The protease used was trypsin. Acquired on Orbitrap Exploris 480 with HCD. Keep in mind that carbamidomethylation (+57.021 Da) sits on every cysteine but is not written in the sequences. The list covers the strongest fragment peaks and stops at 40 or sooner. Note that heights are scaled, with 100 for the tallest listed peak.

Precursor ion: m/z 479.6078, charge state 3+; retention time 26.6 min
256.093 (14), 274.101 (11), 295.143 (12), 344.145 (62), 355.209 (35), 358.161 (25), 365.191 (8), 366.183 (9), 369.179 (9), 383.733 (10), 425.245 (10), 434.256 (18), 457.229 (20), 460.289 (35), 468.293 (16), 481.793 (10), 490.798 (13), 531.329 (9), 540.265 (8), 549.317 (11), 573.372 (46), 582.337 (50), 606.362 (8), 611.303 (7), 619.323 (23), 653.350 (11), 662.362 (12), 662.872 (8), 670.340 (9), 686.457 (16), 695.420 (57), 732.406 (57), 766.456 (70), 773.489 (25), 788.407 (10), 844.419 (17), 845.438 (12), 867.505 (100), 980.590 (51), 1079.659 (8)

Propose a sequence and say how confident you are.
IDEVLTALNLHAK - 0.99

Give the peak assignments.
344.145 -> DEV internal, 355.209 -> y3, 358.161 -> b3, 365.191 -> NLH internal, 383.733 -> y7^2, 434.256 -> y8^2, 457.229 -> b4, 468.293 -> y4, 481.793 -> y9-H2O^2, 490.798 -> y9^2, 531.329 -> y10-H2O^2, 582.337 -> y5, 653.350 -> b6-H2O, 662.362 -> y12^2, 695.420 -> y6, 766.456 -> y7, 867.505 -> y8, 980.590 -> y9, 1079.659 -> y10

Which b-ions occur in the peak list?
b3 and b4.

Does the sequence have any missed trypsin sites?
None present.

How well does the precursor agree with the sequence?
The mass error is -1.3 ppm, as the calculated m/z is 479.6084.